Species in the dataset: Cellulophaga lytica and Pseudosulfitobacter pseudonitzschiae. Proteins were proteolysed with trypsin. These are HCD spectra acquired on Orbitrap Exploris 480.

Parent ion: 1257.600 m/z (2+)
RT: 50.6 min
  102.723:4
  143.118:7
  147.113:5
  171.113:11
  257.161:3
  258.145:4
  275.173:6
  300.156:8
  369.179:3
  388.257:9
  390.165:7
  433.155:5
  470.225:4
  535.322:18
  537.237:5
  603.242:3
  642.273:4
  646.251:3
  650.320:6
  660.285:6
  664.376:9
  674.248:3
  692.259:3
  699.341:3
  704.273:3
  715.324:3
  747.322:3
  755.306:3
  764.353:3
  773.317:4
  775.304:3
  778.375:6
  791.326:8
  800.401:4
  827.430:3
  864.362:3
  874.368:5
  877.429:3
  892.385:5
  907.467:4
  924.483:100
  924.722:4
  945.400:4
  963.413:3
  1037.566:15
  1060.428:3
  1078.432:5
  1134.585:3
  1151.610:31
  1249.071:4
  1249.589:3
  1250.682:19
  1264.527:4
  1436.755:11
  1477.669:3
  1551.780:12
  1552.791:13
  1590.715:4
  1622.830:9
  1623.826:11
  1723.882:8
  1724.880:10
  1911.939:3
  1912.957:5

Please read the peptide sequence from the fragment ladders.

The precursor at m/z 1257.600 with charge 2+ has a neutral mass of 2513.185 Da.

With water plus a proton (19.018) as the starting point, the y ladder from the C-terminus reads:
y1 147.113: +128.095 = K
y2 275.173: +128.060 = Q
y3 388.257: +113.084 = L/I
y4 535.322: +147.065 = F
y5 664.376: +129.054 = E
y6 827.430: +163.054 = Y
y7 924.483: +97.053 = P
y8 1037.566: +113.083 = L/I
y9 1151.610: +114.044 = N
y10 1250.682: +99.072 = V
y11 1436.755: +186.073 = W
y12 1551.780: +115.025 = D
y13 1622.830: +71.050 = A
y14 1723.882: +101.052 = T
y16 1911.939: +188.057 = a gap (could be G + M, in either order)
From the final y ion to the full peptide (MH+): 602.25 = a gap that this step does not resolve

From the N-terminus, the b series, with one proton (1.007) as its origin:
b2 171.113: +170.106 = a gap (could be A + V, or G + L/I, in either order)
b3 300.156: +129.043 = E
b 660.285: +360.129 = a gap that this step does not resolve
b 791.326: +131.041 = M
b 892.385: +101.059 = T
b 963.413: +71.028 = A
b 1078.432: +115.019 = D
b 1264.527: +186.095 = W
b 1590.715: +326.188 = a gap that this step does not resolve

Given the precursor mass, the b ion at 300.156 and the y ion at 1911.939 break bonds that are 303.10 apart: a gap that this step does not resolve
Given the precursor mass, the b ion at 660.285 and the y ion at 1911.939 break bonds that are 57.02 apart: G

So far the sequence reads [gap 170.106]E[gap 303.10]GMTADWVNLPYEFLQK, with masses in place of the unread parts. L is written for L/I.

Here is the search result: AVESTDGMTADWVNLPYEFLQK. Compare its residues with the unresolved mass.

Gap 170.106 -> AV (170.106)
Gap 303.10 -> STD (303.107)
The peptide's calculated mass is 2513.178 Da.

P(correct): 99%
Fragment assignments: 924.483 -> y_7 | 1151.610 -> y_9 | 1250.682 -> y_10 | 535.322 -> y_4 | 1037.566 -> y_8 | 1552.791 -> y_12 M+1 | 1551.780 -> y_12 | 1623.826 -> y_13 M+1 | 1436.755 -> y_11 | 171.113 -> b_2 | 1724.880 -> y_14 M+1 | 388.257 -> y_3 | 664.376 -> y_5 | 1622.830 -> y_13 | 1723.882 -> y_14 | 300.156 -> b_3 | 791.326 -> b_8 | 390.165 -> PYE internal | 143.118 -> a_2 | 778.375 -> PYEFLQ internal | 660.285 -> b_7 | 275.173 -> y_2 | 650.320 -> PYEFL internal | 1078.432 -> b_11 | 537.237 -> PYEF internal | 1912.957 -> y_16 M+1 | 874.368 -> b_9-H2O | 433.155 -> ESTD internal | 892.385 -> b_9 | 147.113 -> y_1 | 258.145 -> y_2-NH3 | 1590.715 -> b_15 | 642.273 -> b_7-H2O | 907.467 -> y_7-NH3 | 945.400 -> b_10-H2O | 1249.071 -> parent-NH3(2+) | 773.317 -> b_8-H2O | 1264.527 -> b_12 | 470.225 -> b_5-H2O | 257.161 -> y_2-H2O | 827.430 -> y_6 | 963.413 -> b_10 | 369.179 -> b_4-H2O | 1060.428 -> b_11-H2O | 1911.939 -> y_16 | 1134.585 -> y_9-NH3